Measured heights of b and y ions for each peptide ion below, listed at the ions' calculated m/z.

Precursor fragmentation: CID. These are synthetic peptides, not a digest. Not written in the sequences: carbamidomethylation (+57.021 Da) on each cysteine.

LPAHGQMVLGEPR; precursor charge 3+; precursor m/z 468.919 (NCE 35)
175.119 (101) y1
201.111 (35) y3(2+)
211.144 (21) b2
229.622 (55) y4(2+)
272.172 (1622) y2
282.181 (48) b3
286.164 (1580) y5(2+)
302.664 (87) b6(2+)
335.698 (475) y6(2+)
368.184 (770) b7(2+)
401.214 (979) y3
401.218 (979) y7(2+)
417.718 (8887) b8(2+)
419.240 (237) b4
458.236 (10000) y4
474.260 (129) b9(2+)
476.262 (45) b5
502.771 (594) b10(2+)
562.287 (37) y10(2+)
567.292 (1611) b11(2+)
571.320 (8594) y5
597.806 (428) y11(2+)
604.320 (307) b6
615.819 (180) b12(2+)
646.332 (1108) y12(2+)
670.388 (546) y6
735.361 (974) b7
801.429 (103) y7
834.429 (2993) b8
947.513 (72) b9
1004.535 (7) b10

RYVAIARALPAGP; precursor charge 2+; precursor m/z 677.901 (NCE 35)
244.129 (470) y3
320.172 (454) b2
337.703 (67) b6(2+)
341.182 (5591) y4
341.206 (5591) y7(2+)
415.753 (3096) b7(2+)
419.240 (496) b3
433.266 (62) y9(2+)
451.272 (1356) b8(2+)
454.266 (1301) y5
468.785 (60) y10(2+)
490.277 (883) b4
507.814 (4182) b9(2+)
518.319 (87) y11(2+)
525.303 (114) y6
556.340 (925) b10(2+)
591.859 (3596) b11(2+)
599.851 (432) y12(2+)
603.361 (2118) b5
620.370 (6909) b12(2+)
674.398 (23) b6
681.404 (109) y7
752.441 (1705) y8
830.500 (889) b7
865.525 (1698) y9
901.537 (437) b8
936.562 (3608) y10
1014.621 (521) b9
1035.631 (5166) y11
1111.673 (88) b10
1182.711 (93) b11
1198.694 (10000) y12
1239.732 (359) b12

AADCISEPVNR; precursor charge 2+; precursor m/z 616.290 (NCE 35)
175.119 (71) y1
258.108 (321) b3
289.162 (552) y2
351.182 (38) y6(2+)
388.230 (150) y3
418.139 (564) b4
485.283 (10000) y4
487.740 (666) y8(2+)
531.223 (4360) b5
545.253 (1388) y9(2+)
580.772 (300) y10(2+)
701.358 (9512) y6
747.298 (4041) b7
814.442 (1580) y7
844.351 (97) b8
943.419 (620) b9
974.472 (617) y8
1057.462 (548) b10
1089.499 (302) y9

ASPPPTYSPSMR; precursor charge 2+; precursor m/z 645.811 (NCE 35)
256.129 (12) b3
306.159 (2) y2
353.182 (25) b4
393.191 (7) y3
421.197 (2) y7(2+)
450.235 (1) b5
469.724 (60) y8(2+)
490.244 (62) y4
518.250 (63) y9(2+)
551.282 (17) b6
566.776 (10000) y10(2+)
577.276 (93) y5
610.292 (44) y11(2+)
714.346 (75) b7
740.340 (28) y6
801.378 (34) b8
841.387 (8) y7
938.440 (86) y8
985.463 (6) b10
1035.493 (228) y9
1116.503 (5) b11
1132.546 (34) y10

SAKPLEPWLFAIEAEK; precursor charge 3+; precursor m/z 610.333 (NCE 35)
192.616 (2) b4(2+)
238.621 (7) y4(2+)
276.155 (177) y2
287.171 (444) b3
295.163 (31) y5(2+)
313.679 (74) b6(2+)
330.682 (46) y6(2+)
347.193 (750) y3
362.205 (204) b7(2+)
384.224 (24) b4
404.216 (1433) y7(2+)
455.245 (1053) b8(2+)
460.758 (1478) y8(2+)
476.235 (1562) y4
511.787 (10000) b9(2+)
553.798 (115) y9(2+)
585.321 (2817) b10(2+)
589.319 (3638) y5
602.324 (3433) y10(2+)
620.840 (742) b11(2+)
626.351 (3313) b6
660.356 (4121) y6
666.845 (31) y11(2+)
677.382 (699) b12(2+)
723.387 (269) y12(2+)
723.404 (269) b7
741.903 (823) b13(2+)
771.914 (543) y13(2+)
777.422 (392) b14(2+)
807.425 (9062) y7
835.961 (150) y14(2+)
841.943 (1321) b15(2+)
909.483 (2266) b8
920.509 (1649) y8
1022.567 (1084) b9
1106.588 (105) y9
1169.635 (28) b10
1203.641 (79) y10
1240.672 (31) b11

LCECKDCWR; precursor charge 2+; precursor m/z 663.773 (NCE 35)
274.122 (1787) b2
318.632 (94) y4(2+)
346.149 (90) b5(2+)
361.198 (2257) y2
403.165 (2131) b3
462.694 (1198) y6(2+)
483.678 (130) b7(2+)
521.229 (8618) y3
527.216 (1339) y7(2+)
563.195 (1154) b4
607.231 (9878) y8(2+)
636.256 (10000) y4
691.290 (1032) b5
764.351 (4531) y5
806.317 (4238) b6
924.381 (8198) y6
966.348 (920) b7
1053.424 (6714) y7
1152.427 (912) b8
1213.455 (93) y8

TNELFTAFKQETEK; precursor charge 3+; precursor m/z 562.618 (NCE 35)
189.105 (11) y3(2+)
216.098 (840) b2
253.626 (13) y4(2+)
276.155 (66) y2
317.656 (57) y5(2+)
345.140 (446) b3
377.203 (138) y3
381.703 (167) y6(2+)
455.237 (219) y7(2+)
458.225 (233) b4
490.756 (364) y8(2+)
506.246 (127) y4
526.774 (50) b9(2+)
541.280 (770) y9(2+)
590.803 (17) b10(2+)
614.814 (3679) y10(2+)
634.304 (215) y5
655.325 (22) b11(2+)
671.356 (4075) y11(2+)
705.849 (60) b12(2+)
706.341 (66) b6
735.877 (10000) y12(2+)
762.399 (92) y6
770.370 (80) b13(2+)
777.378 (23) b7
792.899 (1494) y13(2+)
909.468 (62) y7
924.446 (19) b8
980.505 (31) y8
1052.541 (5) b9
1081.552 (20) y9
1228.621 (9) y10
1309.642 (1) b11
1341.705 (1) y11

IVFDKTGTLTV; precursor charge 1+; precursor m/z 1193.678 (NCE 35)
360.228 (83) b3
433.266 (4) y4
475.255 (583) b4
490.287 (105) y5
591.335 (201) y6
603.350 (1469) b5
704.398 (2439) b6
719.430 (1791) y7
761.419 (986) b7
834.457 (981) y8
862.467 (2415) b8
975.551 (10000) b9
981.525 (1880) y9
1076.599 (5205) b10
1080.594 (146) y10

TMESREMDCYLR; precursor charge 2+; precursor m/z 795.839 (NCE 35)
233.095 (32) b2
288.203 (137) y2
362.138 (162) b3
429.186 (37) y6(2+)
449.170 (77) b4
451.266 (148) y3
490.694 (14) b8(2+)
570.710 (145) b9(2+)
571.758 (116) y8(2+)
605.271 (412) b5
611.297 (10000) y4
615.274 (4182) y9(2+)
679.795 (324) y10(2+)
726.324 (429) y5
734.314 (252) b6
745.315 (189) y11(2+)
857.364 (762) y6
865.354 (265) b7
980.381 (9160) b8
986.407 (974) y7
1140.412 (290) b9
1229.540 (30) y9
1303.475 (402) b10
1416.559 (643) b11

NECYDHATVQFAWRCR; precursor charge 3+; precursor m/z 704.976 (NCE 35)
244.093 (1295) b2
246.129 (110) y3(2+)
335.150 (178) y2
339.169 (158) y4(2+)
404.123 (828) b3
410.140 (145) b6(2+)
445.659 (206) b7(2+)
448.221 (254) y6(2+)
491.251 (327) y3
496.182 (215) b8(2+)
512.251 (953) y7(2+)
561.785 (581) y8(2+)
567.187 (332) b4
609.746 (184) b10(2+)
612.309 (1769) y9(2+)
647.827 (1554) y10(2+)
677.330 (1956) y4
683.280 (704) b11(2+)
716.357 (4045) y11(2+)
748.367 (267) y5
773.870 (3040) y12(2+)
811.838 (117) b13(2+)
819.273 (413) b6
855.402 (6040) y13(2+)
889.889 (528) b14(2+)
895.436 (1473) y6
935.417 (10000) y14(2+)
969.904 (166) b15(2+)
991.357 (705) b8
999.939 (349) y15(2+)
1023.494 (711) y7
1090.426 (306) b9
1122.562 (96) y8
1223.610 (155) y9
1365.553 (40) b11
1436.590 (32) b12

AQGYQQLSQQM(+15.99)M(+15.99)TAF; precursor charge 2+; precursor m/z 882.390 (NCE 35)
257.124 (99) b3
338.171 (91) y3
420.188 (602) b4
485.206 (368) y4
548.246 (1132) b5
632.242 (1416) y5
676.305 (1786) b6
760.300 (2747) y6
789.389 (10000) b7
876.421 (7) b8
888.359 (87) y7
975.391 (8398) y8
1004.480 (3103) b9
1088.475 (1665) y9
1132.538 (2493) b10
1216.534 (1331) y10
1279.574 (1250) b11
1344.592 (854) y11
1426.609 (771) b12
1507.656 (45) y12
1527.657 (122) b13
1564.677 (24) y13
1598.694 (10) b14

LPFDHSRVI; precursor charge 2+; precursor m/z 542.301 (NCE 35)
211.144 (275) b2
231.170 (54) y2
306.185 (389) y5(2+)
349.169 (19) b6(2+)
358.213 (353) b3
363.698 (150) y6(2+)
387.271 (193) y3
427.219 (1104) b7(2+)
437.233 (1591) y7(2+)
473.239 (983) b4
474.303 (1010) y4
476.754 (2134) b8(2+)
485.759 (10000) y8(2+)
610.298 (304) b5
611.362 (1823) y5
697.330 (62) b6
726.389 (1138) y6
853.432 (114) b7
873.458 (1423) y7
952.500 (62) b8
970.510 (208) y8

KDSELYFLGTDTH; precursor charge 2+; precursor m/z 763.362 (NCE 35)
244.129 (956) b2
257.124 (3083) y2
322.156 (18) y6(2+)
331.161 (248) b3
372.151 (1003) y3
442.213 (517) b7(2+)
460.204 (715) b4
473.199 (1127) y4
477.222 (155) y8(2+)
498.755 (62) b8(2+)
527.266 (174) b9(2+)
530.221 (8550) y5
533.764 (17) y9(2+)
573.288 (2512) b5
577.790 (154) b10(2+)
598.285 (89) y10(2+)
635.304 (513) b11(2+)
641.801 (161) y11(2+)
643.305 (7217) y6
685.827 (222) b12(2+)
699.315 (212) y12(2+)
736.351 (5898) b6
790.373 (9473) y7
883.420 (5229) b7
953.436 (8735) y8
996.504 (10000) b8
1053.525 (1522) b9
1066.520 (3320) y9
1154.573 (1378) b10
1195.563 (606) y10
1269.600 (8330) b11
1282.595 (2732) y11
1370.647 (4167) b12
1397.622 (3123) y12

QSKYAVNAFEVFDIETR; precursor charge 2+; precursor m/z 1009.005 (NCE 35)
344.193 (168) b3
405.209 (1109) y3
431.725 (119) b8(2+)
505.259 (150) b9(2+)
507.256 (491) b4
518.293 (5776) y4
578.288 (249) y9(2+)
578.293 (249) b5
613.806 (109) y10(2+)
619.314 (165) b11(2+)
633.320 (2474) y5
670.828 (579) y11(2+)
677.362 (1189) b6
720.362 (278) y12(2+)
750.362 (232) b13(2+)
780.389 (4355) y6
791.405 (967) b7
837.412 (729) y14(2+)
862.442 (1131) b8
871.425 (424) b15(2+)
879.457 (4600) y7
901.460 (3354) y15(2+)
921.949 (801) b16(2+)
944.976 (4312) y16(2+)
1008.500 (293) y8
1009.510 (48) b9
1138.553 (1176) b10
1155.568 (5532) y9
1226.605 (4175) y10
1237.621 (1368) b11
1340.648 (10000) y11
1384.690 (450) b12
1439.717 (3296) y12
1499.717 (1998) b13
1510.754 (3696) y13
1612.801 (412) b14
1673.817 (2247) y14
1741.843 (771) b15
1801.912 (157) y15
1842.891 (445) b16
1888.944 (110) y16